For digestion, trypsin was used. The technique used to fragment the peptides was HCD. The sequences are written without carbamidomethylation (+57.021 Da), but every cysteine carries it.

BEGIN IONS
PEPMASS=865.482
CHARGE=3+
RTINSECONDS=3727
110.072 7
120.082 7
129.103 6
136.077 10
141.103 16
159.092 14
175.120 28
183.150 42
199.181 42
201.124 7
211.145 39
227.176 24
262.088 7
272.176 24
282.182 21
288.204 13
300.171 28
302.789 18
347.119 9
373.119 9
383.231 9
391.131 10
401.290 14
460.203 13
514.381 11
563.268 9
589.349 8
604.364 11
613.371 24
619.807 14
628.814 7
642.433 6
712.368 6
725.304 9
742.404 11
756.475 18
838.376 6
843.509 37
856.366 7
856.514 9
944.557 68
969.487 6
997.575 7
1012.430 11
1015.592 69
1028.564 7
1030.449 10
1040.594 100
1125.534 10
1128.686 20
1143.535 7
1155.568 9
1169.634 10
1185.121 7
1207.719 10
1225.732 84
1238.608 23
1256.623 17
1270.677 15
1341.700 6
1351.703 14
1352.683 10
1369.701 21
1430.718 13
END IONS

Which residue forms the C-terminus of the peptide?
R, arginine.

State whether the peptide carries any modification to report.
The answer is no.

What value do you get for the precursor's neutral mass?
Multiplying (m/z − 1.00728) by 3 gives a neutral mass of 2593.424 Da.

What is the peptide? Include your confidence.
#1 LLSSLSGSHSGETLPLATSNQILLR | 0.99

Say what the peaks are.
1225.732 → y_11
1015.592 → y_9
944.557 → y_8
199.181 → a_2
183.150 → int LP-CO
211.145 → int LP
843.509 → y_7
175.120 → y_1
613.371 → y_11 2+
227.176 → b_2
1238.608 → b_13-H2O
282.182 → int PLA
1369.701 → b_14
1128.686 → y_10
756.475 → y_6
1256.623 → b_13
401.290 → y_3
1351.703 → b_14-H2O
619.807 → b_13-H2O 2+
288.204 → y_2
604.364 → y_11-H2O 2+
1207.719 → y_11-H2O
383.231 → b_4-H2O
1155.568 → b_12
628.814 → b_13 2+
201.124 → int LS
997.575 → y_9-H2O
110.072 → imm(H)
1341.700 → a_14
642.433 → y_5
Probable co-eluting peptide: IWCTEPSPGIVAFPR, 2+, precursor 865.45. Ions: b_2 300.171, b_3 460.203, y_5 589.349, y_8 856.514, y_10 1040.594, y_11 1169.634, y_12 1270.677, y_13 1430.718